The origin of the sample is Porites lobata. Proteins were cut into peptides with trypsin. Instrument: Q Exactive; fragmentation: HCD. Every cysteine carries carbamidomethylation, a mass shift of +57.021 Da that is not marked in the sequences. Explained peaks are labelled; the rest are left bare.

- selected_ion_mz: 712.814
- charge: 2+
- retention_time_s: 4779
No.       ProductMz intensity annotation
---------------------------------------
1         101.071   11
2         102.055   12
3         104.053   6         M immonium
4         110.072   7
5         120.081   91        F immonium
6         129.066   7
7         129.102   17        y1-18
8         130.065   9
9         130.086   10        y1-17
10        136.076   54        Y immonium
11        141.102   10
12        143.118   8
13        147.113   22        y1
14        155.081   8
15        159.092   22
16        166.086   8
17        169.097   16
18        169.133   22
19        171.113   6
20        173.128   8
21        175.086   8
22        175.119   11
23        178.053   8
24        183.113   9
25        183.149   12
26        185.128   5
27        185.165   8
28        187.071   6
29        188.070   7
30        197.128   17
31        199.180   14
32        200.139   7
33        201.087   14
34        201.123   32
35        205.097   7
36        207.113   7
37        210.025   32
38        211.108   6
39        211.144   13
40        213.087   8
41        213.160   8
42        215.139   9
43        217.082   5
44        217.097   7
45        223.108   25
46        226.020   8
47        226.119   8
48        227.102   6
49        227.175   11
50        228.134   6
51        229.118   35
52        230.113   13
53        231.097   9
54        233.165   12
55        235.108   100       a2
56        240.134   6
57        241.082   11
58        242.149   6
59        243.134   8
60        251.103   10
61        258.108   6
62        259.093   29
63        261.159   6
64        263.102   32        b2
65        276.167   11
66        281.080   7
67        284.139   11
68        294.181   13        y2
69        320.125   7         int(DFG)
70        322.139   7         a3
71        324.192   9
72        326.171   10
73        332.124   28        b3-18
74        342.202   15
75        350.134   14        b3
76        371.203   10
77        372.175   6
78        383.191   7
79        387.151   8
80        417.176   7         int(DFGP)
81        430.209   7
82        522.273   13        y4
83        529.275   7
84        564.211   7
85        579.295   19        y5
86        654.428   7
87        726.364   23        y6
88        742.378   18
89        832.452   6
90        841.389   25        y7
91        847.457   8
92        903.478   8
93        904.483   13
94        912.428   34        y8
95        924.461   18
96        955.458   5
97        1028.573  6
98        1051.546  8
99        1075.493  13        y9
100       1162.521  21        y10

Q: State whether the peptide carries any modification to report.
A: No reportable modification.

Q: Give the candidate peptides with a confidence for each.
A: DFSYADFGPMFK
Chance of being right: 0.99

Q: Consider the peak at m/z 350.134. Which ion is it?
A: m/z 350.134 is identified as b3, representing the first 3 residues (DFS), charge 1+.

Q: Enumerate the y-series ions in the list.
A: y1, y2, y4, y5, y6, y7, y8, y9 and y10.

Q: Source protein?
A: alpha-L-fucosidase (PLOB_00028848, A0ABN8NUR1), residues 88 to 99; the same sequence is also encoded elsewhere (other genes: 1).